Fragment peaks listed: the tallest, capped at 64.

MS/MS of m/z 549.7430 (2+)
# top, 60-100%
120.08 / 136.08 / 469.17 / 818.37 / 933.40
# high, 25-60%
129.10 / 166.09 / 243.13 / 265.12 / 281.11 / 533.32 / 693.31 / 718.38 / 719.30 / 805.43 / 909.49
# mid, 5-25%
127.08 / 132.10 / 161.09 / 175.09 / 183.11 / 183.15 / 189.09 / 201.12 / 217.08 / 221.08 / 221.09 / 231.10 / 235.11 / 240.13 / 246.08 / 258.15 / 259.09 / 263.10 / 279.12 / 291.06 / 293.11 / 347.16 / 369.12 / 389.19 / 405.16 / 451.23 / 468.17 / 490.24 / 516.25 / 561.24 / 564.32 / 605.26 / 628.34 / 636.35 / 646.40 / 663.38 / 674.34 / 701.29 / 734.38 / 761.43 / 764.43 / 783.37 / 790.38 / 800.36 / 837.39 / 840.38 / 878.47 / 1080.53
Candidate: KEMTDGGVDF (confidence 99%)
Modifications: none | Molecular formula: C46H71N11O18S | Precursor mass error: +1.4 ppm | Explained intensity: 32% | Residues whose order the peaks leave open: K1-E2
Ions assigned: imm. F 120.08, y1 166.09, b2-H2O 240.13, b2 258.15, y2-H2O 263.10, y2 281.11, b3 389.19, b4 490.24, b5 605.26, b7-H2O 701.29, b7 719.30, a8 790.38, b8-H2O 800.36, b8 818.37, b9 933.40

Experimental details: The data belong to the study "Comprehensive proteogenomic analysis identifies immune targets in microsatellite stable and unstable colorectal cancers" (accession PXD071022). Sample origin: Homo sapiens. The sample: material: primary tumor tissue (colon); clinical group: colorectal adenocarcinoma; extract: HLA class I peptides (W6/32 immunoprecipitation). A protease was not used on the sample before the peptides were measured. Acquisition instrument: Orbitrap Ascend.